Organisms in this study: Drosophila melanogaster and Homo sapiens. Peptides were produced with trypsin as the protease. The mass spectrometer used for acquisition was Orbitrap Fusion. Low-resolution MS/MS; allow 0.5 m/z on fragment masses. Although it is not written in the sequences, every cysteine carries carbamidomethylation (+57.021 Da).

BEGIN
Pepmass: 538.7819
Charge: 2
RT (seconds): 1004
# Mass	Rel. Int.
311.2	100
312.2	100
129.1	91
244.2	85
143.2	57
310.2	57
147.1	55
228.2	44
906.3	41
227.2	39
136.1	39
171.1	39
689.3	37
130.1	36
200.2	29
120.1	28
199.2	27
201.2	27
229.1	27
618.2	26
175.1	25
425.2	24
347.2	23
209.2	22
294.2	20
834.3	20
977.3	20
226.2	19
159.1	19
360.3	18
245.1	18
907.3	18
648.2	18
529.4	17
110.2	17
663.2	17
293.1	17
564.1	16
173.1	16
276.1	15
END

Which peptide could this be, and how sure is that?
  VAGCAGFAVPK (99%)

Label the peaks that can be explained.
120.1	F immonium
129.1	y1-H2O
143.2	a2
147.1	y1
171.1	b2
200.2	a3
226.2	y2-H2O
228.2	b3
244.2	y2
310.2	y6++
360.3	a4
425.2	y8++
618.2	y6
663.2	b7
689.3	y7
906.3	y9
907.3	y9 iso1
977.3	y10

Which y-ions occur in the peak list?
y1, y2, y6, y7, y8, y9 and y10.

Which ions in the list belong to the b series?
b2, b3 and b7.

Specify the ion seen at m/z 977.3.
m/z 977.3 = y10; the last 10 residues (AGCAGFAVPK), charge 1+.

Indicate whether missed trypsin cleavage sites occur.
None were missed.